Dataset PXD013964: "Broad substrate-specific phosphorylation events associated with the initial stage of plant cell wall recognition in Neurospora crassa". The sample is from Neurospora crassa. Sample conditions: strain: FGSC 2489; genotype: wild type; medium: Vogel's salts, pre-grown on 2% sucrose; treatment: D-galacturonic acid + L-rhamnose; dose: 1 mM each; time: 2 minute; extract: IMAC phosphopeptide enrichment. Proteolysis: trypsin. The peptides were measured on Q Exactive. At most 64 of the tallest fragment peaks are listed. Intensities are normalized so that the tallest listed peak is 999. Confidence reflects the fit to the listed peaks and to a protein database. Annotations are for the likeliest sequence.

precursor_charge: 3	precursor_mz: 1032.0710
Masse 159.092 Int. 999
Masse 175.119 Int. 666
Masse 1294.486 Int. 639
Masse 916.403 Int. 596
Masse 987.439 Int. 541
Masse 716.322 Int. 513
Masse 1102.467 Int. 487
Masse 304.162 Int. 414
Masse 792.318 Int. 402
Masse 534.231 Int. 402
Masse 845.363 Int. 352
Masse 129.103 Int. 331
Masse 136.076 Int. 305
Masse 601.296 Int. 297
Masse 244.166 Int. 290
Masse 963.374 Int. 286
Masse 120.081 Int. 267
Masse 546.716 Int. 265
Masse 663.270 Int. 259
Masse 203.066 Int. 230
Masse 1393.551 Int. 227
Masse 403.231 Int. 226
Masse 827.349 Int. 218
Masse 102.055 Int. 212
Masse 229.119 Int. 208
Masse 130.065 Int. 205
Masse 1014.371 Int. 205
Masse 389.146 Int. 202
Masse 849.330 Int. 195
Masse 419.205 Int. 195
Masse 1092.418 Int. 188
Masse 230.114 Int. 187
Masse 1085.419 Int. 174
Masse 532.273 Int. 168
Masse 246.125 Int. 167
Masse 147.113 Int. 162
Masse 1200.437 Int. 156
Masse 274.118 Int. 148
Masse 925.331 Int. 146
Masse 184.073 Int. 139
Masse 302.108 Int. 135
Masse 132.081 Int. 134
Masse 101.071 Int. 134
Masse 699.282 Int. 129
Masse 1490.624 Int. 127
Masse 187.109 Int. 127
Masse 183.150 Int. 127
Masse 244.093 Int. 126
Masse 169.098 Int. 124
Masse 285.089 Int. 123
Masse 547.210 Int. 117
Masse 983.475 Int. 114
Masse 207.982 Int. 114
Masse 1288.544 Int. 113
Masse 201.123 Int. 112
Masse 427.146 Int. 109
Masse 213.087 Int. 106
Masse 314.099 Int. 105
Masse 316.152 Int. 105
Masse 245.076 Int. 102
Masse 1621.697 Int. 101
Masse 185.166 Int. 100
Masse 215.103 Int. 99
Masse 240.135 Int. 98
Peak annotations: imm E at 102.055, imm F at 120.081, imm W at 159.092, y1 at 175.119, int DV-CO at 187.109, int LD-CO at 201.123, int SD at 203.066, int DV at 215.103, int LD at 229.119, int NE at 244.093, int DE at 245.076, int SW-CO at 246.125, int SW at 274.118, y2 at 304.162, int LDS at 316.152, int DSW at 389.146, y3 at 403.231, b3 at 419.205, y4 at 532.273, b4 at 534.231, b9^2+ at 546.716, y5-H3PO4 at 601.296, b5 at 663.270, y5 at 699.282, y6-H3PO4 at 716.322, b6 at 792.318, y7-H3PO4 at 845.363, b7 at 849.330, y8-H3PO4 at 916.403, y7-H2O at 925.331, b8 at 963.374, y9-H3PO4 at 987.439, y8 at 1014.371, y9 at 1085.419, b9 at 1092.418, y10-H3PO4 at 1102.467, y10 at 1200.437, y11-H3PO4 at 1288.544, b11 at 1294.486, b12 at 1393.551, y13-H3PO4 at 1490.624
ID: RFDDEEGNESDVLDSWDAAEDS(ph)EVER
Estimated confidence: very high, 99%
Theoretical neutral mass: 3093.1997 Da; Neutral mass: 3093.191 Da; Order not fixed by the main ion series: R1-D3, S10-D11, L13-W16, A19-D21